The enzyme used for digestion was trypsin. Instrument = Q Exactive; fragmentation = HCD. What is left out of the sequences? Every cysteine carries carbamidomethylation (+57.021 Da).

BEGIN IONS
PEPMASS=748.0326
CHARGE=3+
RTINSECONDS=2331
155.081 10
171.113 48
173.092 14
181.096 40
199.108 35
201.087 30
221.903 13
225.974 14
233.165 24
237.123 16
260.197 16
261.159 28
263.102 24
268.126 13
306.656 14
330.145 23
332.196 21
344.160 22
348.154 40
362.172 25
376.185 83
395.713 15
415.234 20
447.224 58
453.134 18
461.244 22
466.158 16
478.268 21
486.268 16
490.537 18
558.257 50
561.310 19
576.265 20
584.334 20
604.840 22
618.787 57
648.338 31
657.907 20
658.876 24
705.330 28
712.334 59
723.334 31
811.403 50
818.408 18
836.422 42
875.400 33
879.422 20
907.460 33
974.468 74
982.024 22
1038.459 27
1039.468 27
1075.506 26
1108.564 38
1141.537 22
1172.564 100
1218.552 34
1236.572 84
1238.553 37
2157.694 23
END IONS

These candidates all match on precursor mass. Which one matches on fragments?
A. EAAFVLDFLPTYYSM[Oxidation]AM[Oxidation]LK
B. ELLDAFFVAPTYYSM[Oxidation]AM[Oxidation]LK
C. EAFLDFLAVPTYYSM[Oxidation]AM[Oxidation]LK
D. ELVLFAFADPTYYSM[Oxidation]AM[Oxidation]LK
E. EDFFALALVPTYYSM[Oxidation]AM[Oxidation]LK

Option C, EAFLDFLAVPTYYSM[Oxidation]AM[Oxidation]LK.

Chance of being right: 99%
Peak labels: 260.197 = y2, 478.268 = y4, 712.334 = y6, 875.400 = y7, 1038.459 = y8, 1236.572 = y10, 618.787 = y10++, 201.087 = b2, 348.154 = b3, 461.244 = b4, 576.265 = b5, 723.334 = b6, 836.422 = b7, 907.460 = b8, 561.310 = y5-CH4SO, 648.338 = y6-CH4SO, 811.403 = y7-CH4SO, 974.468 = y8-CH4SO, 1075.506 = y9-CH4SO, 1172.564 = y10-CH4SO, 1218.552 = y10-H2O, 330.145 = b3-H2O, 558.257 = b5-H2O, 705.330 = b6-H2O, 818.408 = b7-H2O, 173.092 = a2, 332.196 = internal AFL, 344.160 = internal PTY-H2O, 362.172 = internal PTY, 376.185 = internal FLD, 447.224 = internal AFLD, 1039.468 = y8 isotope